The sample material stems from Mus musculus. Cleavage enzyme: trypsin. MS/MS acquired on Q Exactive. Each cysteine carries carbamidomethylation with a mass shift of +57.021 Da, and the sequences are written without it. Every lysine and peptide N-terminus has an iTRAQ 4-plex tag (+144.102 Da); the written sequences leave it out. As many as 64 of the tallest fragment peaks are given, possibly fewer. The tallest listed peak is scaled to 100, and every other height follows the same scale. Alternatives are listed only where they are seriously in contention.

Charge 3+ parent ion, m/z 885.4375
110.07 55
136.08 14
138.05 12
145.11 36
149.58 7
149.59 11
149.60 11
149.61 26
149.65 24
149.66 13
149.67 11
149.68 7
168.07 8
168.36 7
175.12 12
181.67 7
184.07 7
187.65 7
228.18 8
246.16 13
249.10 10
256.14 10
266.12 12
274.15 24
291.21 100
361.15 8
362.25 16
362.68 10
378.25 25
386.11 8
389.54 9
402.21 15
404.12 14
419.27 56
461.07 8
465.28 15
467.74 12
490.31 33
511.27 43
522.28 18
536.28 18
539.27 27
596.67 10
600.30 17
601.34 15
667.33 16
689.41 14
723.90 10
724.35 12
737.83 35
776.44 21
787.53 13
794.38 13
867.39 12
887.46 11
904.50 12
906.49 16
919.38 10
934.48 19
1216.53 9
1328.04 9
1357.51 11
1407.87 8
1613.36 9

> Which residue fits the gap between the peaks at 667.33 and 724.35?
The distance between the peaks is 57.02, which fits the residue mass of glycine (G), 57.02.

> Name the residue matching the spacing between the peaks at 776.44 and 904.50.
Observed 128.06, residue mass 128.06, matched to glutamine (Q).

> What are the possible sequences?
EAGHQGPLHQCDIYQSAQAGAK
ID confidence: 99%

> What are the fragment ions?
291.21: y1, 419.27: y3, 110.07: imm H, 511.27: a4, 145.11: whole tag, 737.83: b12^2, 490.31: y4, 539.27: b4, 274.15: b1, 776.44: y7, 934.48: b8, 536.28: b9^2, 600.30: b10^2, 362.25: y2, 906.49: a8, 667.33: b5, 402.21: b3, 601.34: y5-NH3, 404.12: int QCD, 136.08: imm Y, 689.41: y6, 246.16: a1, 794.38: b13^2, 467.74: b8^2, 266.12: int HQ, 724.35: b6, 867.39: b14-NH3^2, 904.50: y8, 887.46: y8-NH3, 362.68: b6^2

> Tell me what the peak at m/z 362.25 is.
That peak, m/z 362.25, is y2: the last 2 residues (AK), charge 1+.

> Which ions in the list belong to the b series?
b1, b3, b4, b5, b6, b8, b9, b10, b12 and b13.